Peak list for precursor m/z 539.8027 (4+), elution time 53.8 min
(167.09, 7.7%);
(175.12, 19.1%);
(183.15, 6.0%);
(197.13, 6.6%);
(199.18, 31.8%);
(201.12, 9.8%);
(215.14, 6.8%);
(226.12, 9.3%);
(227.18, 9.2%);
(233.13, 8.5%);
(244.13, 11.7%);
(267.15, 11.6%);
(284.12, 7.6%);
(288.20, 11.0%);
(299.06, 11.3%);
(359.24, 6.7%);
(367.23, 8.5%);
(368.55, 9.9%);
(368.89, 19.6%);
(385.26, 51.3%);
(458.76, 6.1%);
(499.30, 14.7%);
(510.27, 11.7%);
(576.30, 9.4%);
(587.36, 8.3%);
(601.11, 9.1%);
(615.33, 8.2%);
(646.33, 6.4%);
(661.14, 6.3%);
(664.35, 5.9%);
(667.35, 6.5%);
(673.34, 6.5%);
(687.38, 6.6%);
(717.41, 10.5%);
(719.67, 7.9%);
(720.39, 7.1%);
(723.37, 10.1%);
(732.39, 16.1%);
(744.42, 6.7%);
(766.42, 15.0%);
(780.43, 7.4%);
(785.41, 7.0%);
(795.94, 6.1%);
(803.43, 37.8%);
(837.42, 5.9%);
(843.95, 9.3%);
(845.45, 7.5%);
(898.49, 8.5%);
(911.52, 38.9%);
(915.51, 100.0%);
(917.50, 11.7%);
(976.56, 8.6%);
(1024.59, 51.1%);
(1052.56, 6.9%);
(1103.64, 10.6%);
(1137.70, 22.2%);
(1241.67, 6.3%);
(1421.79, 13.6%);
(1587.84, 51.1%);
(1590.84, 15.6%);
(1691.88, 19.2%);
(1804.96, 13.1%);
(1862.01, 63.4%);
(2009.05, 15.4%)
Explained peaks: [(175.12, "y1+ +R"), (288.20, "y2+ +I"), (385.26, "y3+ +P"), (499.30, "y4+ +N"), (717.41, "y6+ +FA"), (915.51, "y8+ +PT"), (1587.84, "y13+"), (843.95, "y14++ +V"), (227.18, "b2+ +IL"), (1241.67, "b10+"), (720.39, "b12++ +PT"), (898.49, "y8-NH3+"), (917.50, "b8-NH3+"), (458.76, "b8-H2O++"), (1421.79, "b12-H2O+"), (785.41, "b13-NH3++"), (199.18, "a2+")]
Suggested sequence: ILDKVTYTLH[Carbamidomethyl]PTFANPIR, probability 0.45; or ILD[Carbamidomethyl]KVTYTLHPTFANPIR, probability 0.10; or ILDK[Carbamidomethyl]VTYTLHPTFANPIR, probability 0.05
Observed mass: 2155.182 Da

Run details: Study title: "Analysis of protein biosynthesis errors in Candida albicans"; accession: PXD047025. Organism(s): Candida albicans. Glass-bead lysis, then 12% SDS-PAGE with 8 gel fractions per lane and in-gel tryptic digestion. C18 nanoLC with a 92 min gradient on a Q Exactive, DDA top-10 HCD. Reinjections used exclusion lists of the most abundant peptides. Sample conditions: strain: T0; genotype: wild type; material: cells; medium: YPD; time: exponential phase (OD 1.0-1.5). Peptides were generated by digestion with trypsin. The instrument was Q Exactive.